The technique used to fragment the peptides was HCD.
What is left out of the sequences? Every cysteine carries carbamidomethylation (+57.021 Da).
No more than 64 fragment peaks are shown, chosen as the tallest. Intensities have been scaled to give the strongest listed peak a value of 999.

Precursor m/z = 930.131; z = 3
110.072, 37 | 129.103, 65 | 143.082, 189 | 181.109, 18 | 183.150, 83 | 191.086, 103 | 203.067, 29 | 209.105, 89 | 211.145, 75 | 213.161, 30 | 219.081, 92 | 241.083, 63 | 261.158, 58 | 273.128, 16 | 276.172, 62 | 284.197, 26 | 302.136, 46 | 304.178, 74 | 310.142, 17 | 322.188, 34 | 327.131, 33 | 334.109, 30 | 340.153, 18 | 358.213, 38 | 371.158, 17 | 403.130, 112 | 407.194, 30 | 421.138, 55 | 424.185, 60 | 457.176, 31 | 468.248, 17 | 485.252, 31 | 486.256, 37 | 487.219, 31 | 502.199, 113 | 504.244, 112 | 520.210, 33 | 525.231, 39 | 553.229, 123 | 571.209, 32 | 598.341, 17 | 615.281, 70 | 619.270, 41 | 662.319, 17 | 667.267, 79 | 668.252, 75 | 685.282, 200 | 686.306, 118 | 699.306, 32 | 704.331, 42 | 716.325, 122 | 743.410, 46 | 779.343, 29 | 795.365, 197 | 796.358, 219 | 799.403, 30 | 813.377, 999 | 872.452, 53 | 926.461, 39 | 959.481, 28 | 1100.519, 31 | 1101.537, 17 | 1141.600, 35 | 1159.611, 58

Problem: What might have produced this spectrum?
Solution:
#1 SMSDVLALPIFKQEESSLPPDNENK, probability 99%

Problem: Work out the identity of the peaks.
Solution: y7 (813.377), y7-17 (796.358), y7-18 (795.365), PPDNE internal (553.229), y6 (716.325), b5-18 (502.199), y4 (504.244), b4-18 (403.130), a2 (191.086), b2 (219.081), LP-28 internal (183.150), PPDNEN internal (667.267), LP internal (211.145), y1-18 (129.103), FK internal (276.172), PPDN internal (424.185), y2 (261.158), b4 (421.138), SDV internal (302.136), PIFKQE internal (743.410), b7 (704.331), y5 (619.270), y8 (926.461), PIF internal (358.213), PDN internal (327.131), b5 (520.210), y6-17 (699.306), y10 (1100.519), y4-17 (487.219), b8-18 (799.403), MSD internal (334.109), y7(2+) (407.194), VL internal (213.161), SD internal (203.067), VLA internal (284.197), y5(2+) (310.142)

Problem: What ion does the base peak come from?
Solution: The ion y7 gives the peak at m/z 813.377; it corresponds to the last 7 residues (PPDNENK), charge 1+.

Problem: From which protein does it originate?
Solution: Alpha-globin transcription factor CP2 (TFCP2, Q12800), residues 39 to 63.